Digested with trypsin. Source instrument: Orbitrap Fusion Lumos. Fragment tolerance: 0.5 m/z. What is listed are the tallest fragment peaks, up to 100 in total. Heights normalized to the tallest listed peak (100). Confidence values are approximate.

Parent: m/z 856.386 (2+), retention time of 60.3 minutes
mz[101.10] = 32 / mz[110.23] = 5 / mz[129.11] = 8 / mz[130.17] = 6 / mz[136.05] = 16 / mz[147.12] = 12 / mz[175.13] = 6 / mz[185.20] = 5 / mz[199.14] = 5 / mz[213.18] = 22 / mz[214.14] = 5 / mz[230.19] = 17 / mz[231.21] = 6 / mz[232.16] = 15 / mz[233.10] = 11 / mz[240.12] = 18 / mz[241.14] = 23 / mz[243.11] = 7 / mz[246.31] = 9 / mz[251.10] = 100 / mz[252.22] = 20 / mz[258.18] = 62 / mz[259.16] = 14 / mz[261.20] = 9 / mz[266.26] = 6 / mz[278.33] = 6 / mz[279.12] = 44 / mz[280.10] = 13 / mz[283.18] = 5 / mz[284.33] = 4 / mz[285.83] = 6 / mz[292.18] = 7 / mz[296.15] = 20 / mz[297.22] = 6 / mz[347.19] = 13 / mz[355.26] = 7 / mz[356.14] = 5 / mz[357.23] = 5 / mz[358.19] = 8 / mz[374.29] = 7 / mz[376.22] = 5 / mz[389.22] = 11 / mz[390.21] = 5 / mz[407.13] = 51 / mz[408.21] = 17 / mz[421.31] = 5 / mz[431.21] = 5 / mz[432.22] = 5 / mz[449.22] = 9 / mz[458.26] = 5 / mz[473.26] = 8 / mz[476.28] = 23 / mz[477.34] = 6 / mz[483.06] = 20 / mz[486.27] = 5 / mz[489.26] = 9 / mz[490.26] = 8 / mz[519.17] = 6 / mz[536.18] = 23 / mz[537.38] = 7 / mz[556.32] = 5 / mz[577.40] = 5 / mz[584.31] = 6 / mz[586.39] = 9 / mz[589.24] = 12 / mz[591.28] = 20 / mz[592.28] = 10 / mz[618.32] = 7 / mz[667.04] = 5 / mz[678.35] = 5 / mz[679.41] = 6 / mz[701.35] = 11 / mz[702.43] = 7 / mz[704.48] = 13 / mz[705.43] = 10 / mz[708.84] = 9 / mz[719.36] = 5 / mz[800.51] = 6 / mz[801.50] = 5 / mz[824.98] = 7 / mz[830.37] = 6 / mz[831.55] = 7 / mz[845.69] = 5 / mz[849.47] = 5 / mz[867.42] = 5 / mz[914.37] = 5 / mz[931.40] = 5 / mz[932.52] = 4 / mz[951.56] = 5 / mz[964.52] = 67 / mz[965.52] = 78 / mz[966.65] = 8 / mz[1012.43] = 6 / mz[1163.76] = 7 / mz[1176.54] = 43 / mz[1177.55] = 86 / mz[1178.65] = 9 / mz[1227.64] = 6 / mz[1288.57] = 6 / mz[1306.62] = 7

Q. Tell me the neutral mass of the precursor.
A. Neutral mass: 1710.757 Da; formula: (m/z − 1.00728) × 2.

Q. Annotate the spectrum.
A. y1-H2O at 129.11; imm(Y) at 136.05; y1 at 147.12; y2 at 246.31; a2 at 251.10; b2-H2O at 261.20; b2 at 279.12; y3 at 347.19; b3-H2O at 389.22; b3 at 407.13; b3 isotope at 408.21; y4-H2O at 458.26; y4 at 476.28; y4 isotope at 477.34; y8++ at 483.06; b4-NH3 at 519.17; b4 at 536.18; y10++ at 589.24; y5 at 591.28; y5 isotope at 592.28; y6 at 704.48; y7-H2O at 849.47; y7 at 867.42; y8 at 964.52; y10 at 1176.54; y11-NH3 at 1288.57

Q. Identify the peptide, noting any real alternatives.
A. DYQEPDPYLDETVK 99%

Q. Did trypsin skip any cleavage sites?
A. None present.

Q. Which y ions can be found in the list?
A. y1, y2, y3, y4, y5, y6, y7, y8 and y10.

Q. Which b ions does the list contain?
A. b2, b3 and b4.